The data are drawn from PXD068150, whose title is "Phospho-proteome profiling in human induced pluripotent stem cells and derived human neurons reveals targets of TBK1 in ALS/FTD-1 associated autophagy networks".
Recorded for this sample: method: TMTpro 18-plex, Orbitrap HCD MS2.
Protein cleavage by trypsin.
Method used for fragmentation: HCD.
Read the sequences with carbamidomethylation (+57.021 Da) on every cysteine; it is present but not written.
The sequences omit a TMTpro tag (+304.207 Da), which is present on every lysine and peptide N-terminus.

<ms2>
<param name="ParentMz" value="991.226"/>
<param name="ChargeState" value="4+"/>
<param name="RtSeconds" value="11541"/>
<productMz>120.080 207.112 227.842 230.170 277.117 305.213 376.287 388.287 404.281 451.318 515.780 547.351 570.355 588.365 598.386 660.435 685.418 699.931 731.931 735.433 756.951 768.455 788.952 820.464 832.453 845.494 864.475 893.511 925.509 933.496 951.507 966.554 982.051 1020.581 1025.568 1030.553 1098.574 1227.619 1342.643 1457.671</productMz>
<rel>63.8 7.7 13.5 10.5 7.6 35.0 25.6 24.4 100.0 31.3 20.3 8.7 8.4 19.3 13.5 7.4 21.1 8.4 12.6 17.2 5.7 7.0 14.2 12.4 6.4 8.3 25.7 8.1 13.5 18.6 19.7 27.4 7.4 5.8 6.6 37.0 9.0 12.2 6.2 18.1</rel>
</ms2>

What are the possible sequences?
VPSFESFEDDCS[+79.9663]QSLCLNKPTM[+15.9949]SFK
Estimated confidence: strong, 85%
Lower-ranked matches: VPSFESFEDDCSQS[+79.9663]LCLNKPTM[+15.9949]SFK, very weak, 15%
Positional isomers that this scan does not fully resolve.

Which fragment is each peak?
* 120.080 = imm F
* 277.117 = internal FE
* 305.213 = cleaved tag
* 376.287 = a1+
* 404.281 = b1+
* 451.318 = y1+
* 515.780 = y6++
* 547.351 = internal NK
* 570.355 = b3-H2O+
* 588.365 = b3+
* 598.386 = y2+
* 660.435 = internal LNK
* 685.418 = y3+
* 699.931 = y7-CH4SO++
* 731.931 = y7++
* 735.433 = b4+
* 756.951 = y8-CH4SO++
* 768.455 = y4-CH4SO+
* 788.952 = y8++
* 820.464 = internal CLNK
* 832.453 = y4+
* 845.494 = y9++
* 864.475 = b5+
* 893.511 = y10-CH4SO++
* 925.509 = y10++
* 933.496 = y5+
* 951.507 = b6+
* 966.554 = y6-CH4SO+
* 982.051 = y11++
* 1025.568 = y12++
* 1030.553 = y6+
* 1098.574 = b7+
* 1227.619 = b8+
* 1342.643 = b9+
* 1457.671 = b10+